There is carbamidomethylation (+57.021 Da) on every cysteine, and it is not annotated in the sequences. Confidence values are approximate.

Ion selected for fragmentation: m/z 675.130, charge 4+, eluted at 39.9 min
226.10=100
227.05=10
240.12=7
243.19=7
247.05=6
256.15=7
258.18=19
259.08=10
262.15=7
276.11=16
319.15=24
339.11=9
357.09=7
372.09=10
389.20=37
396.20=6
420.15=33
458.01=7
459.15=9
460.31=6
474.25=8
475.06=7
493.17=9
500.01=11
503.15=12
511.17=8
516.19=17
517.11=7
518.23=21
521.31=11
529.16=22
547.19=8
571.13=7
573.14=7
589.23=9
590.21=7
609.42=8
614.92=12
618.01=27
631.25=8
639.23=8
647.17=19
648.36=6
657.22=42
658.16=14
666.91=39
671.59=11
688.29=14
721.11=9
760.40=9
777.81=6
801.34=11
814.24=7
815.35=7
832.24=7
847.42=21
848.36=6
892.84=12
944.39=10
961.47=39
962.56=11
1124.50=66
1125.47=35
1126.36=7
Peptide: RFQLAGHHPIALVGGATGLIGDPSGKK (0.99)
Calculated monoisotopic mass: 2696.4875 Da | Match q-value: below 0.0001 | Source protein: Tyrosine--tRNA ligase 1 (tyrS1, P22326) | Taxon: Bacillus subtilis | Precursor neutral mass: 2696.491 Da | Stretches of unproven order: R1-H7, P9-A11, A16-G18, P23-K27
Ions assigned: y_2-17 = 258.18, a_2 = 276.11, y_14(3+) = 420.15, y_9(2+) = 458.01, b_8(2+) = 474.25, y_5 = 516.19, y_5 iso1 = 517.11, b_11(2+) = 614.92, y_6 = 631.25, b_12(2+) = 671.59, y_7 = 688.29, b_13(2+) = 721.11, b_15(2+) = 777.81, y_8 = 801.34, b_18(2+) = 892.84, y_20(2+) = 944.39

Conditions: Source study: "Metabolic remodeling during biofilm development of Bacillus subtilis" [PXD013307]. Source species: Bacillus subtilis subsp. subtilis NCIB 3610 = ATCC 6051 = DSM 10. Protease used: trypsin. Fragment ions were generated by HCD. The fragment scans are low resolution (about ±0.5 m/z).